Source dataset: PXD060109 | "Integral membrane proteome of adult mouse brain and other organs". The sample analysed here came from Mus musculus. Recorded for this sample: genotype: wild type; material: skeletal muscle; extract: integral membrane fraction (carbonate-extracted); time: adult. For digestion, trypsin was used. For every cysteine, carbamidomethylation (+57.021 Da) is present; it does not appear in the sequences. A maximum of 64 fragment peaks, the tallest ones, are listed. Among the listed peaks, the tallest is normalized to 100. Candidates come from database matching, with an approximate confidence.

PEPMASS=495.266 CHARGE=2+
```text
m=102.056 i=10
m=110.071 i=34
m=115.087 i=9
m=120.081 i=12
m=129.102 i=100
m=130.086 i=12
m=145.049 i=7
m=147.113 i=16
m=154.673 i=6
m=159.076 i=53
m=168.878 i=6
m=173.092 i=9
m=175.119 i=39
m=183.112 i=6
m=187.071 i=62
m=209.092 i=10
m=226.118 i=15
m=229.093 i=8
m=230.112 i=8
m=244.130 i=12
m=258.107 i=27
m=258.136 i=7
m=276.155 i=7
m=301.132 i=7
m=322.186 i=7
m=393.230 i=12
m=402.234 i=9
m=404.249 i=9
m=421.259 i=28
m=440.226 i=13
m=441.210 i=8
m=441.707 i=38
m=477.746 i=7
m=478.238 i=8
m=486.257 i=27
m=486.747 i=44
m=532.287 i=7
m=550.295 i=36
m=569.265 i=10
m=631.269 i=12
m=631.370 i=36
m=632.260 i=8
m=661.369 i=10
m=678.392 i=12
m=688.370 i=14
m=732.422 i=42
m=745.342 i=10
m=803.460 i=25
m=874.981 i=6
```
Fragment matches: 147.113 y1 +K, 276.155 y2 +E, 404.249 y3 +K, 631.370 y6 +GAV, 732.422 y7 +T, 803.460 y8 +A, 402.234 y8(2+), 187.071 b2 +DA, 258.107 b3 +A, 129.102 y1-H2O, 130.086 y1-NH3, 393.230 y8-H2O(2+), 159.076 a2, 230.112 a3, 486.257 parent-H2O(2+), 486.747 parent-NH3(2+), 173.092 internal AT, 226.118 internal AAT-H2O, 244.130 internal AAT, 102.056 imm E
First choice: DAATGAVKEK (high, 99%)
Backbone bonds with an ion: 6 of 9 | Taxon: Mus musculus | Precursor neutral mass: 988.517 Da